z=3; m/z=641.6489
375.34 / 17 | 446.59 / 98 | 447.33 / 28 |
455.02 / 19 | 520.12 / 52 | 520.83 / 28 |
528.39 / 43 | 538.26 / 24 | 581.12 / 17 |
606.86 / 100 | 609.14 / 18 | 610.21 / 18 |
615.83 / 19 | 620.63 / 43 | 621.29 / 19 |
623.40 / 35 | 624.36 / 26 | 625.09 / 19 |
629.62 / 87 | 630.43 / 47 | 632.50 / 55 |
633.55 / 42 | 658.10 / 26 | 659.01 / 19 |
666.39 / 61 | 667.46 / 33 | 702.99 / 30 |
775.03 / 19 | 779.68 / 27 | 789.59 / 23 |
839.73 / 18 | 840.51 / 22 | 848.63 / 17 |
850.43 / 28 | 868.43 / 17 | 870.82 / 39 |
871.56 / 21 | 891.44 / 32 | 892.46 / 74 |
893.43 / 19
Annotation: 629.62 (b11++), 666.39 (y6), 528.39 (y9++), 667.46 (y6 iso1), 658.10 (b12++ or b6), 538.26 (y4), 775.03 (b14++), 455.02 (y8++), 609.14 (y5), 848.63 (y15++), 868.43 (b8), 375.34 (y3)
Shortlist:
#1 NINDNSPIFNQGAYTVR, probability 99%
Mods: none | Chemical formula: C83H127N25O28 | Calculated mass: 1921.9282 Da | Mass error: -1.7 ppm | Matched intensity: 28% | Bond coverage: 7 of 16 | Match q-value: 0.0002 | Observed mass: 1921.925 Da | Residues whose order the peaks leave open: N1-I2, N3-I8, N10-Q11, T15-R17

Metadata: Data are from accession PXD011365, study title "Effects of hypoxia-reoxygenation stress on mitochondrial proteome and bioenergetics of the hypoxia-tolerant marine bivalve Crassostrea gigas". Taxon: Magallana gigas. The sample: material: gill mitochondria; extract: phosphoprotein-enriched mitochondrial proteins. Digestion of the proteins employed trypsin. Fragment masses are of low resolution, good to about 0.5 m/z.